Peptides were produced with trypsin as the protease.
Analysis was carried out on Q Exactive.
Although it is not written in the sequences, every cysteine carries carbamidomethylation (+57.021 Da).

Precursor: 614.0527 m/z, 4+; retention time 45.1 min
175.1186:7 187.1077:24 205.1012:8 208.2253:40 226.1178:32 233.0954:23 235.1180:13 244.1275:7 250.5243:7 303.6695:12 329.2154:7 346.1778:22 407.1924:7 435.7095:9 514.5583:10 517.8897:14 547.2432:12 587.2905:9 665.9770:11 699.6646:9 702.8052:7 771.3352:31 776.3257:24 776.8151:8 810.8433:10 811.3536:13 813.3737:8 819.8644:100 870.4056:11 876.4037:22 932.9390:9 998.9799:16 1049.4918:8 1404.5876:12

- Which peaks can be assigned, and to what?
  y1 +R	175.12
y5	587.29
y7 +PE	813.37
y7^2+	407.19
y8 +G	870.41
y8^2+	435.71
y13	1404.59
y13^2+	702.81
y14^2+ +H	771.34
y14^3+	514.56
y15^2+ +P	819.86
y16^2+ +L	876.40
y17^2+ +L	932.94
y18^3+ +M	665.98
y19^3+ +T	699.66
b2 +VS	187.11
b3 +G	244.13
y3-NH3	346.18
y15-H2O^2+	810.84
y15-NH3^2+	811.35
b3-H2O	226.12
TM-CO internal	205.10
TM internal	233.10
PH internal	235.12

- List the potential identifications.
  VSGLTMLLPHGYEGQGPEHSSTR
Confidence: very strong